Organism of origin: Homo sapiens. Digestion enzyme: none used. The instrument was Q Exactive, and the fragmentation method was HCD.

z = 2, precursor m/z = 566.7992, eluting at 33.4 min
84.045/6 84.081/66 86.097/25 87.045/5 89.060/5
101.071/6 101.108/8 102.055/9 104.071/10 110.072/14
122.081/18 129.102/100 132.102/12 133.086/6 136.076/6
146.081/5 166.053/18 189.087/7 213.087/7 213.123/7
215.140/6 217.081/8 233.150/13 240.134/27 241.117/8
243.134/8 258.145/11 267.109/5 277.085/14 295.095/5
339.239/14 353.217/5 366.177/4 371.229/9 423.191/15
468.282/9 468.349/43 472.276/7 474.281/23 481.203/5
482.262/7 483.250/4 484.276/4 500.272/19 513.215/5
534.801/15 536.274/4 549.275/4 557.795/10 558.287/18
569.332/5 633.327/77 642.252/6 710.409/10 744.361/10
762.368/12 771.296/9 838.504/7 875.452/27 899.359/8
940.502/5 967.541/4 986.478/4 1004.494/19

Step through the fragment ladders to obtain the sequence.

The precursor's neutral mass is 1131.584 Da, given m/z 566.7992 and charge 2+.

y series, read from the C-terminus, starting from water plus a proton (19.018):
y1 166.053: +147.035 = M(+15.99)
y2 295.095: +129.042 = E
y3 423.191: +128.096 = K
y4 536.274: +113.083 = L/I
y5 633.327: +97.053 = P
y6 762.368: +129.041 = E
y7 875.452: +113.084 = L/I
y8 1004.494: +129.042 = E
Difference between MH+ and the last y ion: 128.10 = K

Beginning at a proton (1.007), read the b ions from the N-terminus:
b2 258.145: +257.138 = tentatively E + K, or R + T, order unknown
b3 371.229: +113.084 = L/I
b4 500.272: +129.043 = E
b6 710.409: +210.137 = tentatively L/I + P, order unknown
b7 838.504: +128.095 = K
b8 967.541: +129.037 = E
Last b ion to MH+ minus water: 147.04 = M(+15.99)

Matched to KELEPLKEM(+15.99), 1131.585 Da calc. The masses do not tell L from I, so that choice is not read from the ladders.

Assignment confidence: near certain
Assigned peaks:
84.045 imm E-18
84.081 imm K-17
86.097 imm L/I
101.108 a1
102.055 imm E
166.053 y1
215.140 internal-EL-28
240.134 b2-18
241.117 b2-17
243.134 internal-EL
258.145 b2
277.085 y2-18
295.095 y2
339.239 internal-PLK
353.217 b3-18
371.229 b3
423.191 y3
468.282 internal-EPLK
472.276 a4
482.262 b4-18
483.250 b4-17
484.276 b8^2
500.272 b4
534.801 p-64^2
536.274 y4
557.795 p-18^2
558.287 p-17^2
569.332 y5-64
633.327 y5
710.409 b6
744.361 y6-18
762.368 y6
838.504 b7
875.452 y7
940.502 y8-64
967.541 b8
986.478 y8-18
1004.494 y8